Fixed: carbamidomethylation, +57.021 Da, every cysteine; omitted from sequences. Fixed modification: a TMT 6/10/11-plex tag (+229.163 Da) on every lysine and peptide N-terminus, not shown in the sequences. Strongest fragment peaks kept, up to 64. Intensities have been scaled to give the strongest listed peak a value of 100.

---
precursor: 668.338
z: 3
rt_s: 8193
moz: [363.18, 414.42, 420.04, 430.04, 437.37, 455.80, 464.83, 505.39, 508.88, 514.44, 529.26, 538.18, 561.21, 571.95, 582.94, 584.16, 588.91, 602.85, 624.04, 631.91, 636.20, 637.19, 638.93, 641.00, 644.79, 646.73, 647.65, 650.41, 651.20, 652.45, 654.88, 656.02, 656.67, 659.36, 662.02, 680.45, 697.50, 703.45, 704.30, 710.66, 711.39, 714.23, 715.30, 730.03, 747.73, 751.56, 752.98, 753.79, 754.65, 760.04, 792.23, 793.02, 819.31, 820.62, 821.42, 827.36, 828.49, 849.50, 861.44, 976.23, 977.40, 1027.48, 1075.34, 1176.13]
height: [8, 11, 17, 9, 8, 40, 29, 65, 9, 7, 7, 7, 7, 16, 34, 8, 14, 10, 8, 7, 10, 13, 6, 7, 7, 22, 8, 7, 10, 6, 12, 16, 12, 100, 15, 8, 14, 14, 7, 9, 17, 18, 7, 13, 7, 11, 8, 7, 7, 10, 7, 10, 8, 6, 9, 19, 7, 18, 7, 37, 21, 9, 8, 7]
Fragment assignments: [(420.04, "y(4)"), (582.94, "y(5) +Y"), (730.03, "y(6) +M[Oxidation]"), (976.23, "y(8) +DM"), (1075.34, "y(9) +V"), (538.18, "y(9)^2"), (588.91, "y(10)^2 +T"), (430.04, "b(2) +TV"), (529.26, "b(3) +V"), (714.23, "b(5) +GQ"), (827.36, "b(6) +I"), (1027.48, "b(8) +TV"), (571.95, "b(9)^2 +D"), (637.19, "b(10)^2 +M"), (710.66, "b(11)^2 +M[Oxidation]"), (792.23, "b(12)^2 +Y"), (849.50, "b(14)^2 +GG"), (636.20, "y(11)-H2O^2"), (505.39, "b(8)-H2O^2"), (715.30, "b(5) isotope"), (828.49, "b(6) isotope"), (977.40, "y(8) isotope")]
Potential peptides:
#1 TVVGQITVDMM[Oxidation]YGGMR, 95%
Modified residues: oxidation on M11
Calculated mass: 2001.9889 Da
Share of listed intensity explained: 40%
Backbone bonds with an ion: 11 of 15
Measured neutral mass: 2001.992 Da
Order not fixed by the main ion series: T1-V2, G4-Q5, M15-R16

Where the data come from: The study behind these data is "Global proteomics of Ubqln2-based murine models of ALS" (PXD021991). Species listed for the study: Homo sapiens and Mus musculus. Urea lysis, reduction/alkylation, methanol-chloroform precipitation, LysC/trypsin digestion, TMT10-plex labelling, basic-pH reversed-phase fractionation (12 fractions), nanoLC C18 with SPS-MS3 on an Orbitrap Fusion. Sample details: material: hippocampus; tmt channels: Ubqln2 knockout and wild type littermates mixed; method: TMT10-plex SPS-MS3, Orbitrap Fusion; fraction: 6. Enzyme: trypsin. Frag. method: CID. MS2 resolution: low (0.5 m/z tolerance).